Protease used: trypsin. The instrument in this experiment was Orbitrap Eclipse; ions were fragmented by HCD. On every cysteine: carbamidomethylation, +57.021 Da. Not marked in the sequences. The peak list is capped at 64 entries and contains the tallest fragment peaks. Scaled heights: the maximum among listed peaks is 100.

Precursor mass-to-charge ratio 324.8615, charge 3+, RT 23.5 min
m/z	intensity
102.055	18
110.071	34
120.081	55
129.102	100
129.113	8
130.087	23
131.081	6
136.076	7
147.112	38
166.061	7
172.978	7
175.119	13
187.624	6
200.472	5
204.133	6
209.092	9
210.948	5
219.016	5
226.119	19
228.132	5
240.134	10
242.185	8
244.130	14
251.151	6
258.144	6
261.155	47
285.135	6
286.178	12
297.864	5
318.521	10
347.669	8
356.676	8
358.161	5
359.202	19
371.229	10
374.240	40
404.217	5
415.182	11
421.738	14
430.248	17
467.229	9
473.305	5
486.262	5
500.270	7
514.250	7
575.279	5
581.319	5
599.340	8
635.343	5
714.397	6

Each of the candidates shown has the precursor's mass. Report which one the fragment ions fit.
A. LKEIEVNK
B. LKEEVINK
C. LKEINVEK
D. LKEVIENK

Best fit: B
Matching the b and y ions to the spectrum gives 6 for A, 11 for B, 4 for C and 6 for D.

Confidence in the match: almost certain, 99%
Interpreted peaks: Imm-E (102.055); y1-H2O (129.102); y1-NH3 (130.087); y2^2 (131.081); y1 (147.112); y3^2 (187.624); b2 (242.185); y2-NH3 (244.130); y2 (261.155); internal EEV (358.161); b3 (371.229); y3 (374.240); y7-NH3^2 (421.738); y7^2 (430.248); y4 (473.305); b4 (500.270); b5-H2O (581.319); b5 (599.340)